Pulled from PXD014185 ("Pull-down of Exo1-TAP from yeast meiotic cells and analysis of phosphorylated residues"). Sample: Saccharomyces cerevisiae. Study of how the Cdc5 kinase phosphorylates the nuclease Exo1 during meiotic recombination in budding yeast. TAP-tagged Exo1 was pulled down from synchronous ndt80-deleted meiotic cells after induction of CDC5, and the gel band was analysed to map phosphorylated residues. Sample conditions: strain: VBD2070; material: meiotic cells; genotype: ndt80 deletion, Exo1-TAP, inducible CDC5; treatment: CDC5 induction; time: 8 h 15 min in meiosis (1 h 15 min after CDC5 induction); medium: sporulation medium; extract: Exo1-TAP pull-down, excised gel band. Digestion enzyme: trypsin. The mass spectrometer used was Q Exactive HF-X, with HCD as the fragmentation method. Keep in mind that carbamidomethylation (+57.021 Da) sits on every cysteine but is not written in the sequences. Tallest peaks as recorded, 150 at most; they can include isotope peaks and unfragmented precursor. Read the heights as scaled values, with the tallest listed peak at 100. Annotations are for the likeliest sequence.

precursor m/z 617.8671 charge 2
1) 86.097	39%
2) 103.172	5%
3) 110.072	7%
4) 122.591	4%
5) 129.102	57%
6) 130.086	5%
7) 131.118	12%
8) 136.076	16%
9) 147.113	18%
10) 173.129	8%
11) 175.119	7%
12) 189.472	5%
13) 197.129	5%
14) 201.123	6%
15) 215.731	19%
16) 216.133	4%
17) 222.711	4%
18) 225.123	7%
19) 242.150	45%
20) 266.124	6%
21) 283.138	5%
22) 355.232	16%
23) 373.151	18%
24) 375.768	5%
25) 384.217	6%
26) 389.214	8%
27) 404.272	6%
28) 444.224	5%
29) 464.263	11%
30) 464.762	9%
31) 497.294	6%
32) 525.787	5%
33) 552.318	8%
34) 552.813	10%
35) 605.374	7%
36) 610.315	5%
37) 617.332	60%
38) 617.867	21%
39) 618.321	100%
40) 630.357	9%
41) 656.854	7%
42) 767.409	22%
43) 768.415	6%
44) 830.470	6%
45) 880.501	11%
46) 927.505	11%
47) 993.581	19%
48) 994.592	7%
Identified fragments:
147.113,y1 +K
389.214,y4 +AGN
630.357,y6 +QL
767.409,y7 +H
384.217,y7++
880.501,y8 +L
993.581,y9 +L
497.294,y9++
242.150,b2 +LQ
355.232,b3 +L
605.374,b5 +LH
129.102,y1-H2O
130.086,y1-NH3
552.813,y10-NH3++
225.123,b2-NH3
617.867,precursor++
266.124,int HQ
86.097,Imm-L/I
110.072,Imm-H
768.415,y7 isotope
994.592,y9 isotope
Likeliest peptide: LQLLHQLAGNK, probability 99%
Formula: C55H95N17O15
Monoisotopic mass: 1233.7194 Da
Matched intensity: 48%
Protein: ISWI one complex protein 2 (IOC2, Q12072)
Protein positions: 142-152
Taxon: Saccharomyces cerevisiae
Neutral mass: 1233.720 Da
Order not fixed by the main ion series: L1-Q2, Q6-L7, A8-N10